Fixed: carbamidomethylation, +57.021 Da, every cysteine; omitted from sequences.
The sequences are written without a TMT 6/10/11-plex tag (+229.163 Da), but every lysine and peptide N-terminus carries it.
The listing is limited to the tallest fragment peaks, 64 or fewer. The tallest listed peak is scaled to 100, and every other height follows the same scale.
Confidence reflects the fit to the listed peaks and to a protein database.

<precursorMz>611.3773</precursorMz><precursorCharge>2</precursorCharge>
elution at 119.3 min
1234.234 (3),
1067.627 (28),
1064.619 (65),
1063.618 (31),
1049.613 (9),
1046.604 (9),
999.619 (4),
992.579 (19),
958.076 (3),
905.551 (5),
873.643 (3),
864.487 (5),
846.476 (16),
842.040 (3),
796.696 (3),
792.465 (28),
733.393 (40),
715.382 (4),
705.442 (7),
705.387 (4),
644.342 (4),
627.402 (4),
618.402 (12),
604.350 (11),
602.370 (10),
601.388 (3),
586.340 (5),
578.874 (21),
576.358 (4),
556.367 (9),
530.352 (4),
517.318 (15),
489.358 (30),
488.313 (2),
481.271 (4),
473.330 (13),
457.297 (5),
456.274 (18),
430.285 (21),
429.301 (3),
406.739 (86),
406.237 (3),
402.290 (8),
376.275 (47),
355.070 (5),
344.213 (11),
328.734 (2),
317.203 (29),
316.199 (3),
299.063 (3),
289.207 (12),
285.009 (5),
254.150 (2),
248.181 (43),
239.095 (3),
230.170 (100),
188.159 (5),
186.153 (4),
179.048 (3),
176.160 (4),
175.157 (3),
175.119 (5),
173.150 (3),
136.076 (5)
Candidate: SLSSELK - confident
Modifications: only the fixed ones | Formula: C48[13C]8H98N10[15N]2O17 | Calculated mass: 1220.7382 Da | Precursor mass error: +1.5 ppm | Backbone bonds with an ion: 6 of 6 | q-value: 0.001 | Source protein: Trafficking protein particle complex subunit 8 (TRAPPC8, Q9Y2L5) | Organism: Homo sapiens | Residues whose order the peaks leave open: none
Matched peaks: 230.170 cleaved tag | 289.207 a1 | 317.203 b1 | 344.213 y4-H2O^2+ | 376.275 y1 | 402.290 a2 | 430.285 b2 | 489.358 y2 | 517.318 b3 | 576.358 a4 | 586.340 b4-H2O | 602.370 precursor-H2O^2+ | 604.350 b4 | 618.402 y3 | 715.382 b5-H2O | 733.393 b5 | 792.465 y5 | 846.476 b6 | 905.551 y6

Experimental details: Sample: Homo sapiens. Recorded for this sample: material: lung tissue; clinical group: never-smoker lung adenocarcinoma without EGFR or ALK alteration; extract: tryptic peptides, high-pH reversed-phase fraction, global proteome; fraction: 24. Proteolytic enzyme: trypsin. Fragmentation was carried out by HCD, with Q Exactive as the instrument.